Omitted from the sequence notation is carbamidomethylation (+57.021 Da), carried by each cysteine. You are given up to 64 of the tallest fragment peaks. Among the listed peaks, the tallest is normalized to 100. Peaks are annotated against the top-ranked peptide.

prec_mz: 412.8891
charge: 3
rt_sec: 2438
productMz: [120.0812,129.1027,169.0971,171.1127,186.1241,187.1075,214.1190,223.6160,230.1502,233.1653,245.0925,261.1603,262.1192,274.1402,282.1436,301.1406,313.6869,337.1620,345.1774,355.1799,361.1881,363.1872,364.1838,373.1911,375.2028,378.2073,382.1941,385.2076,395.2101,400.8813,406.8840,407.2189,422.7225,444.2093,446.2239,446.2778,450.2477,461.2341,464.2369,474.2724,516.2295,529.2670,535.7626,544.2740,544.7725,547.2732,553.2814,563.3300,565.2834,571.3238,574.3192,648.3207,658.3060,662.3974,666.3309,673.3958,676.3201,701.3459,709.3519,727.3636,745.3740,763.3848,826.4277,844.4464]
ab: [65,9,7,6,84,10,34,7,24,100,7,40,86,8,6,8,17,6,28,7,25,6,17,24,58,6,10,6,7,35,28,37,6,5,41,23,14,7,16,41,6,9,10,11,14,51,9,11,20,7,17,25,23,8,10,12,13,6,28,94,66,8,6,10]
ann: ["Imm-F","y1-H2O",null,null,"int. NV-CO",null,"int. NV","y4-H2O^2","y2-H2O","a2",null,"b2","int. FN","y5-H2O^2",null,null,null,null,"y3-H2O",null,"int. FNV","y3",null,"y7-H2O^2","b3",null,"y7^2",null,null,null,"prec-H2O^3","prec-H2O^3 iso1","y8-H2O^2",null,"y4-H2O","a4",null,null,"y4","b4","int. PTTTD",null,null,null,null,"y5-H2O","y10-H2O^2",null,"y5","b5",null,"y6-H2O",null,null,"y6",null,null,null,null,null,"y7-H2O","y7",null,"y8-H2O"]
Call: LFNVPTTTDTK
Estimated confidence: secure
Modifications: none
Calculated mass: 1235.6398 Da
Error: +4.6 ppm
Matched intensity: 70%
Protein: Transmembrane emp24 domain-containing protein 6 (TMED6, Q8WW62)
Residues: 226-236
Protein's organism: Homo sapiens

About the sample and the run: The specimen is from Homo sapiens. Enzyme used for proteolysis: trypsin. Fragmentation was carried out by HCD.